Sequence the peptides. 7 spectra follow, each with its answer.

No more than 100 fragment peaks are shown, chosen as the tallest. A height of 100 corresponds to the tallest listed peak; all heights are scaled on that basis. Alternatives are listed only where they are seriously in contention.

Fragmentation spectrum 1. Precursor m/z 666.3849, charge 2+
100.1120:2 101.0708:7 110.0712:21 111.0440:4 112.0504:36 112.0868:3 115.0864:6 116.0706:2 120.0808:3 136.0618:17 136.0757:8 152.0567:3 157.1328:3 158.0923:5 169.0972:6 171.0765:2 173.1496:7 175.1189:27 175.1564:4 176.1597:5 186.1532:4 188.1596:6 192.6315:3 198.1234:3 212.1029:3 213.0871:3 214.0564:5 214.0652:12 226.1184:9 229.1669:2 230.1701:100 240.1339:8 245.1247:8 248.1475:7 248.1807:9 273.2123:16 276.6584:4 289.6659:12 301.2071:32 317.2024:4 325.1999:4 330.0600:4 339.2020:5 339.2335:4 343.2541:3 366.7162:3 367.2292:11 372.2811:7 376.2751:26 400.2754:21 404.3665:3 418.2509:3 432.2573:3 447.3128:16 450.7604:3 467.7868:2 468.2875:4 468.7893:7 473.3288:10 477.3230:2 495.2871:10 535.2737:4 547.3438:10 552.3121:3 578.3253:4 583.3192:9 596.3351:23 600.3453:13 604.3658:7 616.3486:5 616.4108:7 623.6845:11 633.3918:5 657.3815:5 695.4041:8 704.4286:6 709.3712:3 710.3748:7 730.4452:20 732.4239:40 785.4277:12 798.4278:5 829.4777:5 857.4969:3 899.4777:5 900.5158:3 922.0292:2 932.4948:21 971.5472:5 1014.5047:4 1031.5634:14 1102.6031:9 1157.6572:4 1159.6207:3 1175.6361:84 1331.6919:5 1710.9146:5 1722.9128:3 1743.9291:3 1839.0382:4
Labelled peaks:
175.1189: y1 +R
432.2573: y4 +AVS
600.3453: y6 +PA
785.4277: y8 +GQ
932.4948: y9 +F
1031.5634: y10 +V
301.2071: b1 +[TMT6plex]-A
400.2754: b2 +V
547.3438: b3 +F
604.3658: b4 +G
732.4239: b5 +Q
829.4777: b6 +P
900.5158: b7 +A
971.5472: b8 +A
1157.6572: b10 +VS
158.0923: y1-NH3
245.1247: y2-NH3
583.3192: y6-NH3
273.2123: a1
372.2811: a2
704.4286: a5
657.3815: p-H2O^2
240.1339: internal-PAA
339.2020: internal-PAAV
101.0708: immonium Q
112.0868: immonium R-NH3
120.0808: immonium F
230.1701: whole tag
Interpretation: [TMT6plex]-AVFGQPAAVSR
Match confidence: 99%
Modified residues: a TMT 6/10/11-plex tag on the N-terminus; Backbone bonds with an ion: 9 of 10

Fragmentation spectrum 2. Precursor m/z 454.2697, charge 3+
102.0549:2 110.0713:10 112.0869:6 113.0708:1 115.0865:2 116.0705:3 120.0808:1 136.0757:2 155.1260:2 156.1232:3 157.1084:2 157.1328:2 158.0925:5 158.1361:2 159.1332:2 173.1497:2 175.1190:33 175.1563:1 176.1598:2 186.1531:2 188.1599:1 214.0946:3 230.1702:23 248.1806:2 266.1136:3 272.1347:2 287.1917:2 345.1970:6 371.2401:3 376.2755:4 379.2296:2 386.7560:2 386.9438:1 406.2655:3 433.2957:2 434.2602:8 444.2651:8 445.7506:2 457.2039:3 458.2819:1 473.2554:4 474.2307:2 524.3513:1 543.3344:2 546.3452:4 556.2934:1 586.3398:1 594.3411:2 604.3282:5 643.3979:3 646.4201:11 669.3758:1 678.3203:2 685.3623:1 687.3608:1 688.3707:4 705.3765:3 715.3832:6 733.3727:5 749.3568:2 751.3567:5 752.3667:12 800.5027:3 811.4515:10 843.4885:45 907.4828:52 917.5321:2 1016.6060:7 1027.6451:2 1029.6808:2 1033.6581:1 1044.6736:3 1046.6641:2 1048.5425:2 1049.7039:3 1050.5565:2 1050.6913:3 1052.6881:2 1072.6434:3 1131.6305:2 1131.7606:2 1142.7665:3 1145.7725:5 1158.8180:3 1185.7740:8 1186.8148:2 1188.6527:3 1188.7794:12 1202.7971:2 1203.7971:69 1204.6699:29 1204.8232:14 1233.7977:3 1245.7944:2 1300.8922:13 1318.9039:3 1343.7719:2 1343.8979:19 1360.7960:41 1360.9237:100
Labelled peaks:
175.1190: y1 +R
646.4201: y3 +K[TMT6plex]N
917.5321: y6 +VGD
1016.6060: y7 +V
345.1970: b1 +[TMT6plex]-D
444.2651: b2 +V
543.3344: b3 +V
715.3832: b5 +GD
1072.6434: b6 +K[TMT6plex]
157.1084: y1-H2O
158.0925: y1-NH3
272.1347: y2-NH3
1360.7960: p
112.0869: immonium R-NH3
230.1702: whole tag
Interpretation: [TMT6plex]-DVVGDK[TMT6plex]NR
Match confidence: 90%
Modified residues: a TMT 6/10/11-plex tag on the N-terminus and a TMT 6/10/11-plex tag on K6; Backbone bonds with an ion: 6 of 7

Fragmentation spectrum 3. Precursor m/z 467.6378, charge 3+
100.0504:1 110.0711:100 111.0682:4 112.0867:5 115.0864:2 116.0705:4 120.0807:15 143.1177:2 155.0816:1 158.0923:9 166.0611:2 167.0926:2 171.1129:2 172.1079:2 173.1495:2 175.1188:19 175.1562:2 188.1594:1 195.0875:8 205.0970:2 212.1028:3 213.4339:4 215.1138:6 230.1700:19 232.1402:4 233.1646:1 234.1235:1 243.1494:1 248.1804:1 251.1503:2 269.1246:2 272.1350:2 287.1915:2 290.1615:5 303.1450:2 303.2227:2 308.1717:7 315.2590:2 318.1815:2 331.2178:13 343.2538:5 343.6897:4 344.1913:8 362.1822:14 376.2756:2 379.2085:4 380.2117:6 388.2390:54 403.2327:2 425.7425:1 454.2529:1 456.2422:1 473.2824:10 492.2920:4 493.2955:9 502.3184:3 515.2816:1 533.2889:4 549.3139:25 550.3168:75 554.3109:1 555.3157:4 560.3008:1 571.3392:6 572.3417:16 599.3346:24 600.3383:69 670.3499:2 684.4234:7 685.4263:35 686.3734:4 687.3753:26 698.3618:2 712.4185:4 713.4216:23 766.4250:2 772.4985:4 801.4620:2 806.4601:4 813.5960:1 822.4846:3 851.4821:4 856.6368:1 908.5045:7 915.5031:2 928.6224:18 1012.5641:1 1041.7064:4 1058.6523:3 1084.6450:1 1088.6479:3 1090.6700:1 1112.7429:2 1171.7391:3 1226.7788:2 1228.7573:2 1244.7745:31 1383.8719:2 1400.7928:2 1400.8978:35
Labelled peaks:
175.1188: y1 +R
473.2824: y4 +IAN
1058.6523: y7 +LK[TMT6plex]D
343.2538: b1 +[TMT6plex]-I
813.5960: b3 +LK[TMT6plex]
928.6224: b4 +D
1041.7064: b5 +I
1112.7429: b6 +A
1226.7788: b7 +N
158.0923: y1-NH3
272.1350: y2-NH3
315.2590: a1
1400.8978: p
112.0867: immonium R-NH3
230.1700: whole tag
Interpretation: [TMT6plex]-ILK[TMT6plex]DIANR
Match confidence: 85%
Also possible: [TMT6plex]-LK[TMT6plex]IDLANR, 5%
The evidence is split between these peptides.
Modified residues: a TMT 6/10/11-plex tag on the N-terminus and a TMT 6/10/11-plex tag on K3; Backbone bonds with an ion: 6 of 7

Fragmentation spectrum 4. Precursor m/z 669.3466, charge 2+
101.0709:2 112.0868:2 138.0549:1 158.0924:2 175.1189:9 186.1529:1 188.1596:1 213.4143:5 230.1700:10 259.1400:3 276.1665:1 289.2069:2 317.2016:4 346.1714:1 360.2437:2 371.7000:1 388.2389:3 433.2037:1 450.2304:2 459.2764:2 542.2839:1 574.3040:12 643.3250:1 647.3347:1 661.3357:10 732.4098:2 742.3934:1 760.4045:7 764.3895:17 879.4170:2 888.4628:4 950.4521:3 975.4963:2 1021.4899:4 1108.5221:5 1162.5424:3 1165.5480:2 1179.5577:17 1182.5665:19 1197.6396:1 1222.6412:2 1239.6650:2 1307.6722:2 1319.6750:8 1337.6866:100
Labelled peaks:
175.1189: y1 +R
276.1665: y2 +T
450.2304: y4 +SS
764.3895: y7 +SVQ
879.4170: y8 +D
950.4521: y9 +A
1021.4899: y10 +A
317.2016: b1 +[TMT6plex]-S
388.2389: b2 +A
459.2764: b3 +A
574.3040: b4 +D
661.3357: b5 +S
760.4045: b6 +V
888.4628: b7 +Q
975.4963: b8 +S
158.0924: y1-NH3
259.1400: y2-NH3
346.1714: y3-NH3
433.2037: y4-NH3
643.3250: b5-H2O
742.3934: b6-H2O
289.2069: a1
360.2437: a2
732.4098: a6
1337.6866: p
101.0709: immonium Q
112.0868: immonium R-NH3
230.1700: whole tag
Interpretation: [TMT6plex]-SAADSVQSSTR
Match confidence: 99%
Modified residues: a TMT 6/10/11-plex tag on the N-terminus; Backbone bonds with an ion: 10 of 10

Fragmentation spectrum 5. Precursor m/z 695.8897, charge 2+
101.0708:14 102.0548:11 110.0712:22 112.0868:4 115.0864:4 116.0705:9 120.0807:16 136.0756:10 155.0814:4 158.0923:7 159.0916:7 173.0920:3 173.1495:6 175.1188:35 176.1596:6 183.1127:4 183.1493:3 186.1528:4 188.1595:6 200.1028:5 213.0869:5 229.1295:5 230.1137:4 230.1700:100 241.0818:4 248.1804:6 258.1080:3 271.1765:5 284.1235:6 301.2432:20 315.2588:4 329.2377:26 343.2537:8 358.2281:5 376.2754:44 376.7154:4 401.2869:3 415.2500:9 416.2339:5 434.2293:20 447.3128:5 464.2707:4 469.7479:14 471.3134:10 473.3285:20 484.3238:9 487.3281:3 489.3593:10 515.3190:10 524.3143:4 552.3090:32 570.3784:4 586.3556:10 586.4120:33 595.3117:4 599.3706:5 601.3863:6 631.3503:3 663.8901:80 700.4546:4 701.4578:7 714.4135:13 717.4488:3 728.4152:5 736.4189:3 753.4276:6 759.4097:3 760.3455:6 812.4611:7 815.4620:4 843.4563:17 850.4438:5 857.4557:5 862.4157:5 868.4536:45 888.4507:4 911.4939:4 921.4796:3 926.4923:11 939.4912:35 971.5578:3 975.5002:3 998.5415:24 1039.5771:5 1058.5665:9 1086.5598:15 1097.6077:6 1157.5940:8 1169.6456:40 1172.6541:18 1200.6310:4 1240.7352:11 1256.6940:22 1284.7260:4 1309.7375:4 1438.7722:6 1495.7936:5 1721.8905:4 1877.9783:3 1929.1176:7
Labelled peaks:
175.1188: y1 +R
401.2869: y3 +LL
329.2377: b1 +[TMT6plex]-V
515.3190: b2 +W
586.3556: b3 +A
714.4135: b4 +Q
843.4563: b5 +E
158.0923: y1-NH3
271.1765: y2-NH3
484.3238: y4-CH4SO
812.4611: y7-CH4SO
998.5415: y8-CH4SO
926.4923: b6-CH4SO
1039.5771: b7-CH4SO
301.2432: a1
487.3281: a2
815.4620: a5
663.8901: p-CH4SO^2
101.0708: immonium Q
102.0548: immonium E
112.0868: immonium R-NH3
159.0916: immonium W
230.1700: whole tag
Interpretation: [TMT6plex]-VWAQEM[Oxidation]LLR
Match confidence: 99%
Modified residues: a TMT 6/10/11-plex tag on the N-terminus and oxidation on M6; Backbone bonds with an ion: 7 of 8

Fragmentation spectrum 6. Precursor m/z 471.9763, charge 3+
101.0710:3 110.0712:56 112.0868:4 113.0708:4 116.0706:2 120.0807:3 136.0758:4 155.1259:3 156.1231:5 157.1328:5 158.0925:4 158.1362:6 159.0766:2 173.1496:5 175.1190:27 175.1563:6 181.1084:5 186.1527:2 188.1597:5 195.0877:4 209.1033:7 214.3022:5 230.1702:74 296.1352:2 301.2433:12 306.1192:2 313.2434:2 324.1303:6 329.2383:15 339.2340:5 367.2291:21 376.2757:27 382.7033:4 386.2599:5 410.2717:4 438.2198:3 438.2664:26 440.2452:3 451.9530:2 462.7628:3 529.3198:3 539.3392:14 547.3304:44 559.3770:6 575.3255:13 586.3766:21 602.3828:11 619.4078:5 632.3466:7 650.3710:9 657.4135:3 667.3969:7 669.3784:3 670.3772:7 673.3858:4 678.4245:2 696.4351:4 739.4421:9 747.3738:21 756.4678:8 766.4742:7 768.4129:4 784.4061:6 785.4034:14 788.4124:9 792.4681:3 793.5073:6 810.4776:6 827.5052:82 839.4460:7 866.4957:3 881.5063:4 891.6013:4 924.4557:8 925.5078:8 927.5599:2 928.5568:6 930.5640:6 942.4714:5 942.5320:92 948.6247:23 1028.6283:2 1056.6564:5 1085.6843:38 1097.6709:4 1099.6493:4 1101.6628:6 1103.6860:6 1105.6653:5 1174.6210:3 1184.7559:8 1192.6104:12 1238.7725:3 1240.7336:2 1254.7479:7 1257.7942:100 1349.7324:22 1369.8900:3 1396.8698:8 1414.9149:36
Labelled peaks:
376.2757: y1 +K[TMT6plex]
891.6013: y4 +TGK[TMT6plex]
948.6247: y5 +G
1085.6843: y6 +H
329.2383: b1 +[TMT6plex]-V
301.2433: a1
110.0712: immonium H
230.1702: whole tag
Interpretation: [TMT6plex]-VHGTGK[TMT6plex]K[TMT6plex]
Match confidence: 95%
Modified residues: a TMT 6/10/11-plex tag on the N-terminus, a TMT 6/10/11-plex tag on K6 and a TMT 6/10/11-plex tag on K7; Backbone bonds with an ion: 4 of 6

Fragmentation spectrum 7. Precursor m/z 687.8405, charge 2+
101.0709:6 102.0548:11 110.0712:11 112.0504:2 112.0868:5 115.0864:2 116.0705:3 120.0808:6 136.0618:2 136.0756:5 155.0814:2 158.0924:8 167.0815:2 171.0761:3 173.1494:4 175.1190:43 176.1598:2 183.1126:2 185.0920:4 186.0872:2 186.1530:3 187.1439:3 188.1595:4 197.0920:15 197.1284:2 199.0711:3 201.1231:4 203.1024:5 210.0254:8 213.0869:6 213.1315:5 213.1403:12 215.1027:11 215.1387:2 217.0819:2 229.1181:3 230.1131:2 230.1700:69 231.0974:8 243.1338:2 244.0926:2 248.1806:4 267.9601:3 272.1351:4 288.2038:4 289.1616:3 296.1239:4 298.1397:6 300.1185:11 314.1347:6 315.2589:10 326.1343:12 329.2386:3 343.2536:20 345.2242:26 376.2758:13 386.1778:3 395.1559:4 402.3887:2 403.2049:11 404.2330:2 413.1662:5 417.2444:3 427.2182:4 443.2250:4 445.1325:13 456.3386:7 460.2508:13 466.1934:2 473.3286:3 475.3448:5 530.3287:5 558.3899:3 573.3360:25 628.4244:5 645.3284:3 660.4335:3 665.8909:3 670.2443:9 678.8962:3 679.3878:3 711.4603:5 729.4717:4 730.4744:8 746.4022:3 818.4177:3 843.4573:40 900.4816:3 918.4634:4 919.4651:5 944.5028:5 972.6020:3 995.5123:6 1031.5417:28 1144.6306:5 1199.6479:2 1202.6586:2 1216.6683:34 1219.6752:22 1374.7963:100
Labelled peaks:
175.1190: y1 +R
417.2444: y3 +IE
530.3287: y4 +I
746.4022: y6 +SE
843.4573: y7 +P
944.5028: y8 +T
1031.5417: y9 +S
215.1027: b2 +[Acetyl]-AT
158.0924: y1-NH3
197.0920: b2-H2O
326.1343: b3-H2O
413.1662: b4-H2O
296.1239: internal-PSE-H2O
314.1347: internal-PSE
427.2182: internal-PSEI
102.0548: immonium E
112.0868: immonium R-NH3
Interpretation: [Acetyl]-ATESTPSEIIER
Match confidence: 99%
Modified residues: acetylation on the N-terminus; Backbone bonds with an ion: 8 of 11

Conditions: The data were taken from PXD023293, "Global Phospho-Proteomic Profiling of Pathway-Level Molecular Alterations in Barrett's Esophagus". Species: Homo sapiens. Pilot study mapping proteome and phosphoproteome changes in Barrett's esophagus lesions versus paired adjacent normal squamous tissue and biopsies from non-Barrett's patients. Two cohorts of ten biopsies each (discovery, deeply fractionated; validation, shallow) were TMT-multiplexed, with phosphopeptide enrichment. Cleaved with trypsin. Acquired on Q Exactive HF-X. Charge deconvolution was applied to those fragments whose charge was readable.